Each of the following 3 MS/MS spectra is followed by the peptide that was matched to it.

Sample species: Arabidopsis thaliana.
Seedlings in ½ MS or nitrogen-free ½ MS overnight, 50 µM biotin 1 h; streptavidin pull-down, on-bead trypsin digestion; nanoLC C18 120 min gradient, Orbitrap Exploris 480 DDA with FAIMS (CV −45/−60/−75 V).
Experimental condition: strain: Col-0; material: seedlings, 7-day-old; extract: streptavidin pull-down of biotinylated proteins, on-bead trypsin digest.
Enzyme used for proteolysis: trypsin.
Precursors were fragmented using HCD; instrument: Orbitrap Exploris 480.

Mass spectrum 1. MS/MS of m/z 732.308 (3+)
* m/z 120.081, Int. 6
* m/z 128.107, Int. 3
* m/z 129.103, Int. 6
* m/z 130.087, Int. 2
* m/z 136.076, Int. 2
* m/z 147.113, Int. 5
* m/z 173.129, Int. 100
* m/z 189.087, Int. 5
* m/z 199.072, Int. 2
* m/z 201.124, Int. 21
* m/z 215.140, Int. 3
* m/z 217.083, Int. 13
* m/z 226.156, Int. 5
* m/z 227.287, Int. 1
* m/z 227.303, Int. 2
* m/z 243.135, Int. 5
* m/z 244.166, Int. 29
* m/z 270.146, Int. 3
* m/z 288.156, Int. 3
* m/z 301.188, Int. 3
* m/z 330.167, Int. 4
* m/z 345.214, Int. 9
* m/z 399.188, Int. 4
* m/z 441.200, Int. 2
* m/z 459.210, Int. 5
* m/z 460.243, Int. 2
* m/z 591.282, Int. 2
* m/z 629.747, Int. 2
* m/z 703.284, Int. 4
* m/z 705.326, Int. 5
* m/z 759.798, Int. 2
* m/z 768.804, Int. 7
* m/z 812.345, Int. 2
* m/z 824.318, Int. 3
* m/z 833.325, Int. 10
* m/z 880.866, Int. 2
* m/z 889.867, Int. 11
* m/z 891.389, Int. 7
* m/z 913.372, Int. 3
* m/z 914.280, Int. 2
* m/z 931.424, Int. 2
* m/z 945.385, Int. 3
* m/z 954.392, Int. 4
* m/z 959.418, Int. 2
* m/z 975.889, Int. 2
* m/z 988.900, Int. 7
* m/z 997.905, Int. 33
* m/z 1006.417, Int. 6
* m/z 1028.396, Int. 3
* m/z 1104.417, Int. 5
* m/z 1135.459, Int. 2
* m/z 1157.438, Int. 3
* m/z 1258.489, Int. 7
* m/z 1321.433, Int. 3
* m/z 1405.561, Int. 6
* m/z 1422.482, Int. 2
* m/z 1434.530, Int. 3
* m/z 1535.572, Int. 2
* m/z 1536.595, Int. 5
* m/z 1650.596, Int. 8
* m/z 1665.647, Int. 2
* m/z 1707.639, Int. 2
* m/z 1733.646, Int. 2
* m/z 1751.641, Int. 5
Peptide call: SLSELEMFTEDGENMDTPK and a sodium ion in place of a proton (+21.982 Da), position not fixed by the fragments
Conf.: good
Fragment annotation:
* m/z 120.081, Int. 6 F immonium
* m/z 128.107, Int. 3 unassigned
* m/z 129.103, Int. 6 y1-H2O
* m/z 130.087, Int. 2 y1-NH3
* m/z 136.076, Int. 2 unassigned
* m/z 147.113, Int. 5 y1
* m/z 173.129, Int. 100 a2
* m/z 189.087, Int. 5 internal-SE-CO
* m/z 199.072, Int. 2 internal-SE-H2O
* m/z 201.124, Int. 21 b2
* m/z 215.140, Int. 3 internal-EL-CO
* m/z 217.083, Int. 13 internal-SE
* m/z 226.156, Int. 5 y2-H2O
* m/z 227.287, Int. 1 unassigned
* m/z 227.303, Int. 2 unassigned
* m/z 243.135, Int. 5 internal-EL
* m/z 244.166, Int. 29 y2
* m/z 270.146, Int. 3 b3-H2O
* m/z 288.156, Int. 3 b3
* m/z 301.188, Int. 3 unassigned
* m/z 330.167, Int. 4 internal-LSE
* m/z 345.214, Int. 9 y3
* m/z 399.188, Int. 4 b4-H2O
* m/z 441.200, Int. 2 unassigned
* m/z 459.210, Int. 5 internal-SELE
* m/z 460.243, Int. 2 y4
* m/z 591.282, Int. 2 y5
* m/z 629.747, Int. 2 y11^2
* m/z 703.284, Int. 4 y12^2
* m/z 705.326, Int. 5 y6
* m/z 759.798, Int. 2 y13-H2O^2
* m/z 768.804, Int. 7 y13^2
* m/z 812.345, Int. 2 unassigned
* m/z 824.318, Int. 3 y14-H2O^2
* m/z 833.325, Int. 10 y14^2
* m/z 880.866, Int. 2 y15-H2O^2
* m/z 889.867, Int. 11 y15^2
* m/z 891.389, Int. 7 y8
* m/z 913.372, Int. 3 unassigned
* m/z 914.280, Int. 2 unassigned
* m/z 931.424, Int. 2 unassigned
* m/z 945.385, Int. 3 y16-H2O^2
* m/z 954.392, Int. 4 y16^2
* m/z 959.418, Int. 2 unassigned
* m/z 975.889, Int. 2 unassigned
* m/z 988.900, Int. 7 y17-H2O^2
* m/z 997.905, Int. 33 y17^2
* m/z 1006.417, Int. 6 y9
* m/z 1028.396, Int. 3 unassigned
* m/z 1104.417, Int. 5 unassigned
* m/z 1135.459, Int. 2 unassigned
* m/z 1157.438, Int. 3 y10
* m/z 1258.489, Int. 7 y11
* m/z 1321.433, Int. 3 unassigned
* m/z 1405.561, Int. 6 y12
* m/z 1422.482, Int. 2 unassigned
* m/z 1434.530, Int. 3 unassigned
* m/z 1535.572, Int. 2 unassigned
* m/z 1536.595, Int. 5 y13
* m/z 1650.596, Int. 8 unassigned
* m/z 1665.647, Int. 2 y14
* m/z 1707.639, Int. 2 unassigned
* m/z 1733.646, Int. 2 unassigned
* m/z 1751.641, Int. 5 unassigned

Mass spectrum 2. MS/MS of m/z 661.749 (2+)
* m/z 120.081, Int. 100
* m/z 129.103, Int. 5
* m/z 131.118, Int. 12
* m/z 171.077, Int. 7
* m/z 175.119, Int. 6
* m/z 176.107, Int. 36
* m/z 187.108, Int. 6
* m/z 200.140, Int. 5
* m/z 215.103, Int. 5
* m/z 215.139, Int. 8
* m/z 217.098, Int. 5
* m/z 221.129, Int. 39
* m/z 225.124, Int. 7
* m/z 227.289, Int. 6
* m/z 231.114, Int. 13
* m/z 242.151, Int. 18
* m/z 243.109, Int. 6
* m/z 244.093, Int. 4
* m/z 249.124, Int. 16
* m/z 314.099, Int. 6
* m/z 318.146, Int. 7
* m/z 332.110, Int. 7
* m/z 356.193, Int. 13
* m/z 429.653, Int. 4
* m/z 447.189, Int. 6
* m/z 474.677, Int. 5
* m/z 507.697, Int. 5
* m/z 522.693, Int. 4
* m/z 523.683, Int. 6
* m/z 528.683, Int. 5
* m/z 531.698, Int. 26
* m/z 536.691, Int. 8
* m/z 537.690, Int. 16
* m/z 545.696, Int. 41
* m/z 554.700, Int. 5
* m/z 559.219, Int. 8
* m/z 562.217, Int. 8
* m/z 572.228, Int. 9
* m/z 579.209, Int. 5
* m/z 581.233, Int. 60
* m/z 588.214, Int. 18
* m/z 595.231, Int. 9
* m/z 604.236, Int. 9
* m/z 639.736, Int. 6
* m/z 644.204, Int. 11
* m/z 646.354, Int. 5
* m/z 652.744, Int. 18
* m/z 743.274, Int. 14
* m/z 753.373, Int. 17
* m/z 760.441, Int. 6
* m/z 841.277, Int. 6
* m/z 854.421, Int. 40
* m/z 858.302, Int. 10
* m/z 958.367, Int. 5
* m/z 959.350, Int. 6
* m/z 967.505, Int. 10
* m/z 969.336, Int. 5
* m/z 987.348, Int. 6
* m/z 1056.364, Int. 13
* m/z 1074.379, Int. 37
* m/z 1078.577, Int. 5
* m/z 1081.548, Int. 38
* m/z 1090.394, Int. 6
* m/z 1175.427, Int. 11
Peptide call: FTSEDVMQNVD with a calcium ion in place of two protons (+37.947 Da); the site is not settled
Conf.: good
Fragment annotation:
* m/z 120.081, Int. 100 F immonium
* m/z 129.103, Int. 5 unassigned
* m/z 131.118, Int. 12 unassigned
* m/z 171.077, Int. 7 unassigned
* m/z 175.119, Int. 6 unassigned
* m/z 176.107, Int. 36 unassigned
* m/z 187.108, Int. 6 unassigned
* m/z 200.140, Int. 5 unassigned
* m/z 215.103, Int. 5 unassigned
* m/z 215.139, Int. 8 unassigned
* m/z 217.098, Int. 5 unassigned
* m/z 221.129, Int. 39 a2
* m/z 225.124, Int. 7 unassigned
* m/z 227.289, Int. 6 unassigned
* m/z 231.114, Int. 13 b2-H2O
* m/z 242.151, Int. 18 unassigned
* m/z 243.109, Int. 6 unassigned
* m/z 244.093, Int. 4 unassigned
* m/z 249.124, Int. 16 b2
* m/z 314.099, Int. 6 internal-SED-H2O
* m/z 318.146, Int. 7 b3-H2O
* m/z 332.110, Int. 7 internal-SED
* m/z 356.193, Int. 13 unassigned
* m/z 429.653, Int. 4 unassigned
* m/z 447.189, Int. 6 b4-H2O
* m/z 474.677, Int. 5 unassigned
* m/z 507.697, Int. 5 unassigned
* m/z 522.693, Int. 4 unassigned
* m/z 523.683, Int. 6 unassigned
* m/z 528.683, Int. 5 unassigned
* m/z 531.698, Int. 26 unassigned
* m/z 536.691, Int. 8 unassigned
* m/z 537.690, Int. 16 unassigned
* m/z 545.696, Int. 41 unassigned
* m/z 554.700, Int. 5 unassigned
* m/z 559.219, Int. 8 unassigned
* m/z 562.217, Int. 8 b5-H2O
* m/z 572.228, Int. 9 unassigned
* m/z 579.209, Int. 5 unassigned
* m/z 581.233, Int. 60 unassigned
* m/z 588.214, Int. 18 unassigned
* m/z 595.231, Int. 9 unassigned
* m/z 604.236, Int. 9 unassigned
* m/z 639.736, Int. 6 unassigned
* m/z 644.204, Int. 11 y5
* m/z 646.354, Int. 5 unassigned
* m/z 652.744, Int. 18 prec-H2O^2
* m/z 743.274, Int. 14 y6
* m/z 753.373, Int. 17 unassigned
* m/z 760.441, Int. 6 unassigned
* m/z 841.277, Int. 6 y7-NH3
* m/z 854.421, Int. 40 unassigned
* m/z 858.302, Int. 10 y7
* m/z 958.367, Int. 5 unassigned
* m/z 959.350, Int. 6 unassigned
* m/z 967.505, Int. 10 unassigned
* m/z 969.336, Int. 5 y8-H2O
* m/z 987.348, Int. 6 y8
* m/z 1056.364, Int. 13 y9-H2O
* m/z 1074.379, Int. 37 y9
* m/z 1078.577, Int. 5 unassigned
* m/z 1081.548, Int. 38 unassigned
* m/z 1090.394, Int. 6 unassigned
* m/z 1175.427, Int. 11 y10

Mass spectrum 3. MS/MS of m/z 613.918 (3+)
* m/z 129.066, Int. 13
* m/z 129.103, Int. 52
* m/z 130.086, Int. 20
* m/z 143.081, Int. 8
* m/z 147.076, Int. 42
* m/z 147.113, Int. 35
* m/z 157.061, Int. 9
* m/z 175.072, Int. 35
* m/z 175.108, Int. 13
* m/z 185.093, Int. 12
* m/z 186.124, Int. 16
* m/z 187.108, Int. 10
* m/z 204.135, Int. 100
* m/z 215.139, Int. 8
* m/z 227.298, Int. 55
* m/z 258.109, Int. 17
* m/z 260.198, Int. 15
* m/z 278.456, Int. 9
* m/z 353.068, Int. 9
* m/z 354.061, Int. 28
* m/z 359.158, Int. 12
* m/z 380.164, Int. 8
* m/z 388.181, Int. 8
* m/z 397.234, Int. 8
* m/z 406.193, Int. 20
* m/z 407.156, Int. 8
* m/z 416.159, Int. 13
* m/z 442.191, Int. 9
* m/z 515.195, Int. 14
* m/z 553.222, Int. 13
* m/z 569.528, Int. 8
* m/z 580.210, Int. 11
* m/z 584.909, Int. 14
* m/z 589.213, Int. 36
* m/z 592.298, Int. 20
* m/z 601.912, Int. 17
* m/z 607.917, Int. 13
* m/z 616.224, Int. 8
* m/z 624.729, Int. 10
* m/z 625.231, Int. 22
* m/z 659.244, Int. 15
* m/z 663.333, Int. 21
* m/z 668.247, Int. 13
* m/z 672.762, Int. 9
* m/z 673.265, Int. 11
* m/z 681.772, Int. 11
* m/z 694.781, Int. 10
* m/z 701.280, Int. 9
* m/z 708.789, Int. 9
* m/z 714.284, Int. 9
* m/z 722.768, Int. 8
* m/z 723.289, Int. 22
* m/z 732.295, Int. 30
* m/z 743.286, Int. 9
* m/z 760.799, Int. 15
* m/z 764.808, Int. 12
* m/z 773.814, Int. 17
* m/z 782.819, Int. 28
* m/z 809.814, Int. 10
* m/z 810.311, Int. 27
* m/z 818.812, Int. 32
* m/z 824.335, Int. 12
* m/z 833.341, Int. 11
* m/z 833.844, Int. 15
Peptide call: SSTTTISDGSSDASVSDGK plus a calcium ion in place of two protons (+37.947 Da), site not determined
Conf.: good
Fragment annotation:
* m/z 129.066, Int. 13 unassigned
* m/z 129.103, Int. 52 y1-H2O
* m/z 130.086, Int. 20 y1-NH3
* m/z 143.081, Int. 8 unassigned
* m/z 147.076, Int. 42 a2
* m/z 147.113, Int. 35 y1
* m/z 157.061, Int. 9 b2-H2O
* m/z 175.072, Int. 35 b2
* m/z 175.108, Int. 13 unassigned
* m/z 185.093, Int. 12 unassigned
* m/z 186.124, Int. 16 y2-H2O
* m/z 187.108, Int. 10 y2-NH3
* m/z 204.135, Int. 100 y2
* m/z 215.139, Int. 8 internal-TI
* m/z 227.298, Int. 55 unassigned
* m/z 258.109, Int. 17 b3-H2O
* m/z 260.198, Int. 15 unassigned
* m/z 278.456, Int. 9 unassigned
* m/z 353.068, Int. 9 unassigned
* m/z 354.061, Int. 28 unassigned
* m/z 359.158, Int. 12 b4-H2O
* m/z 380.164, Int. 8 unassigned
* m/z 388.181, Int. 8 y4-H2O
* m/z 397.234, Int. 8 unassigned
* m/z 406.193, Int. 20 y4
* m/z 407.156, Int. 8 unassigned
* m/z 416.159, Int. 13 unassigned
* m/z 442.191, Int. 9 unassigned
* m/z 515.195, Int. 14 unassigned
* m/z 553.222, Int. 13 unassigned
* m/z 569.528, Int. 8 unassigned
* m/z 580.210, Int. 11 unassigned
* m/z 584.909, Int. 14 y18^3
* m/z 589.213, Int. 36 unassigned
* m/z 592.298, Int. 20 y6
* m/z 601.912, Int. 17 unassigned
* m/z 607.917, Int. 13 prec-H2O^3
* m/z 616.224, Int. 8 y13-H2O^2
* m/z 624.729, Int. 10 unassigned
* m/z 625.231, Int. 22 y13^2
* m/z 659.244, Int. 15 unassigned
* m/z 663.333, Int. 21 y7
* m/z 668.247, Int. 13 unassigned
* m/z 672.762, Int. 9 y14-H2O^2
* m/z 673.265, Int. 11 y14-H2O^2 M+1
* m/z 681.772, Int. 11 y14^2
* m/z 694.781, Int. 10 unassigned
* m/z 701.280, Int. 9 unassigned
* m/z 708.789, Int. 9 unassigned
* m/z 714.284, Int. 9 unassigned
* m/z 722.768, Int. 8 unassigned
* m/z 723.289, Int. 22 y15-H2O^2
* m/z 732.295, Int. 30 y15^2
* m/z 743.286, Int. 9 unassigned
* m/z 760.799, Int. 15 unassigned
* m/z 764.808, Int. 12 unassigned
* m/z 773.814, Int. 17 y16-H2O^2
* m/z 782.819, Int. 28 y16^2
* m/z 809.814, Int. 10 unassigned
* m/z 810.311, Int. 27 unassigned
* m/z 818.812, Int. 32 unassigned
* m/z 824.335, Int. 12 y17-H2O^2
* m/z 833.341, Int. 11 y17^2
* m/z 833.844, Int. 15 y17^2 M+1